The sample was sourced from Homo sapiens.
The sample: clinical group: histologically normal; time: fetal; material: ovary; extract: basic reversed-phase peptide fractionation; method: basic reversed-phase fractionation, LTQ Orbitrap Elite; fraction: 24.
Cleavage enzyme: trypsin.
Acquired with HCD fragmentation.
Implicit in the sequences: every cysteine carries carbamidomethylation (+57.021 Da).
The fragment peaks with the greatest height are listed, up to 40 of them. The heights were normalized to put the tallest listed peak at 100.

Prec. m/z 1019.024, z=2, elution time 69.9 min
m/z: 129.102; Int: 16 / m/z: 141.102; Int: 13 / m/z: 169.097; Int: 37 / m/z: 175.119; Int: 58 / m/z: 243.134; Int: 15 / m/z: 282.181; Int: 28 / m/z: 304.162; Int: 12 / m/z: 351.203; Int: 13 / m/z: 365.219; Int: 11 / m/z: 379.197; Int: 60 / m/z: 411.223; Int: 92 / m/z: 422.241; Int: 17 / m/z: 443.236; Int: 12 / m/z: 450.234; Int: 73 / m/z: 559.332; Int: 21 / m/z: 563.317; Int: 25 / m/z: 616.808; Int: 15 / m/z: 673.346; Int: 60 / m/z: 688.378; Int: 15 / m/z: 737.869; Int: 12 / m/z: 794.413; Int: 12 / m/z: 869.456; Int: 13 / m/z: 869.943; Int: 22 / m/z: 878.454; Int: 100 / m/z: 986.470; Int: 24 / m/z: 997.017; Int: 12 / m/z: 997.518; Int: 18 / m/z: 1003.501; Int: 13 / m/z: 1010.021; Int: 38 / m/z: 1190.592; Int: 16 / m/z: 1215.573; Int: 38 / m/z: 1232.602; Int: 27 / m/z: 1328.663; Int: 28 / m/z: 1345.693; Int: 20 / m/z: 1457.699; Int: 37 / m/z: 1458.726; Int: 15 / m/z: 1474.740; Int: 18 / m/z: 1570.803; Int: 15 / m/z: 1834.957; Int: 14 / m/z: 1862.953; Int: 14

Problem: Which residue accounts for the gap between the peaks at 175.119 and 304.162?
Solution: Here the gap is 129.043, a match for glutamate (E) with its residue mass of 129.043.

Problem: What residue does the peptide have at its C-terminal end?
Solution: Arginine, R.

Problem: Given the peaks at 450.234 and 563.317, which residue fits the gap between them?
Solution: The peaks are 113.083 apart, matching leucine or isoleucine (L/I) with residue mass 113.084.

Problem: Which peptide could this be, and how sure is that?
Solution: [Gln->pyro-Glu]-QAVPALELGTAWEEVRER
Confidence: 99%

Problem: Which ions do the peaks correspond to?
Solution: y1 +R = 175.119, y2 +E = 304.162, y4 +VR = 559.332, y5 +E = 688.378, y7 +WE = 1003.501, y10 +GTA = 1232.602, y10²⁺ = 616.808, y11 +L = 1345.693, y11²⁺ = 673.346, y12 +E = 1474.740, y12²⁺ = 737.869, y13²⁺ +L = 794.413, y15²⁺ +PA = 878.454, b4 = 379.197, b5 +A = 450.234, b6 +L = 563.317, b17 = 1862.953, y3-NH3 = 443.236, y7-NH3 = 986.470, y10-NH3 = 1215.573, y11-NH3 = 1328.663, y12-NH3 = 1457.699, y13-NH3 = 1570.803, y15-H2O²⁺ = 869.456, y15-NH3²⁺ = 869.943, a4 = 351.203, a5 = 422.241, precursor-H2O²⁺ = 1010.021, int PA-CO = 141.102, int PA = 169.097, int LE = 243.134, int PAL = 282.181, int PALE = 411.223

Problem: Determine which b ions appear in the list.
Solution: b4, b5, b6 and b17.

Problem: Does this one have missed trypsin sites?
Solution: 1; cleavage was missed after R16.